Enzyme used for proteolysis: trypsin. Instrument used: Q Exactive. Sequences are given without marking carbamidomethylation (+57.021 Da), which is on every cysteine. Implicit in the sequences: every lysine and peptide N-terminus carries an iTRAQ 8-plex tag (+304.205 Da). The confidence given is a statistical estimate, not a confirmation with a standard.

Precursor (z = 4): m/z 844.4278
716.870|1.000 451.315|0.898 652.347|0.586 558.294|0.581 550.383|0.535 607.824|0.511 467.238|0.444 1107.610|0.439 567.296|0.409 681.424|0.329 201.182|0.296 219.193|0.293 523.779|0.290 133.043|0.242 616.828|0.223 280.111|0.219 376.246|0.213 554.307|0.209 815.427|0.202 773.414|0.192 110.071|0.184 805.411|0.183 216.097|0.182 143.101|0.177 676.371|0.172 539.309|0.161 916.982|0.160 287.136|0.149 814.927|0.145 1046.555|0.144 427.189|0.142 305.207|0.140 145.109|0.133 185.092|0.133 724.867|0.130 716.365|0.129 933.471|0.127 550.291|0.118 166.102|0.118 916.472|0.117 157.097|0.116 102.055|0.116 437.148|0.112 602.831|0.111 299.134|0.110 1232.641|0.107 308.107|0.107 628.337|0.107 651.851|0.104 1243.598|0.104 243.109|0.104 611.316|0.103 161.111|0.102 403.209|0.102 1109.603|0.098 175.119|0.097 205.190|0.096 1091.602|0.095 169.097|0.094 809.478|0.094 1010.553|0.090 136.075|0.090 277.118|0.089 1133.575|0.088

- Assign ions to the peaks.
  451.315: y1+
550.383: y2+
1010.553: y6+
1107.610: y7+
554.307: y7++
376.246: b1+
539.309: b2+
676.371: b3+
805.411: b4+
403.209: b4++
933.471: b5+
467.238: b5++
1046.555: b6+
523.779: b6++
1133.575: b7+
567.296: b7++
1232.641: b8+
616.828: b8++
652.347: b9++
716.870: b10++
773.414: b11++
916.472: b14++
558.294: b7-H2O++
607.824: b8-H2O++
814.927: b12-H2O++
815.427: b12-NH3++
169.097: internal PA
216.097: internal TN
243.109: internal NQ
277.118: internal FE
280.111: internal CF-CO
287.136: internal TNA
308.107: internal CF
437.148: internal CFE
102.055: immonium E
110.071: immonium H
133.043: immonium C(cam)
136.075: immonium Y

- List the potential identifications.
  AYHEQLSVAEITNACFEPANQM[+15.9949]VK (strong, 95%)